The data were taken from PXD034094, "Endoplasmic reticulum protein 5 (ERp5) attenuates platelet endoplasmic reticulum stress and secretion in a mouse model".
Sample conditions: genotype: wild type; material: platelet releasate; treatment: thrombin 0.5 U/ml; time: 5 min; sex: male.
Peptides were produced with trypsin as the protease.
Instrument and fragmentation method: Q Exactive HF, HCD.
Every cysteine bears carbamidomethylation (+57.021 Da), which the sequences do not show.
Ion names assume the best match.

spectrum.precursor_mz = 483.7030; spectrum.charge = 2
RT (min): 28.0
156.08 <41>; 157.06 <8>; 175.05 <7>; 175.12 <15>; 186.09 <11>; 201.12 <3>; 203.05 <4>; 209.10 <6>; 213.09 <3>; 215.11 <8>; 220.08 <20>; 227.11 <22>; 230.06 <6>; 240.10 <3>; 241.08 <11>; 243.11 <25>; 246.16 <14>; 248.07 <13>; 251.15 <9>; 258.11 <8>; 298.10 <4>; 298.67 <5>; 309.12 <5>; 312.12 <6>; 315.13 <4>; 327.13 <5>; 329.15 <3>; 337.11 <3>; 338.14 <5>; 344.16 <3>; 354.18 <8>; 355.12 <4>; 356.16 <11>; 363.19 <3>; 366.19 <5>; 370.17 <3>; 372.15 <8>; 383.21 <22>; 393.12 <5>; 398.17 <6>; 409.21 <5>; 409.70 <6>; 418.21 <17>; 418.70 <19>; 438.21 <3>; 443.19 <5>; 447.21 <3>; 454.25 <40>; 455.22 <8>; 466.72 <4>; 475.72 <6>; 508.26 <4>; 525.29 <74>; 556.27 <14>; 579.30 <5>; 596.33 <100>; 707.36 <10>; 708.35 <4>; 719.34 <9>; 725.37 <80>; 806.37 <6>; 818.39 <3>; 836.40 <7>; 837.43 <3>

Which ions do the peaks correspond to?
* 156.08 = y1 +H
* 227.11 = y2 +A
* 356.16 = y3 +E
* 455.22 = y4 +V
* 556.27 = y5 +T
* 719.34 = y6 +Y
* 806.37 = y7 +S
* 248.07 = b2 +CS
* 209.10 = y2-H2O
* 338.14 = y3-H2O
* 230.06 = b2-H2O
* 393.12 = b3-H2O
* 220.08 = a2

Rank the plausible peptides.
CSYTVEAH
Confidence: 99%

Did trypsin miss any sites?
None present.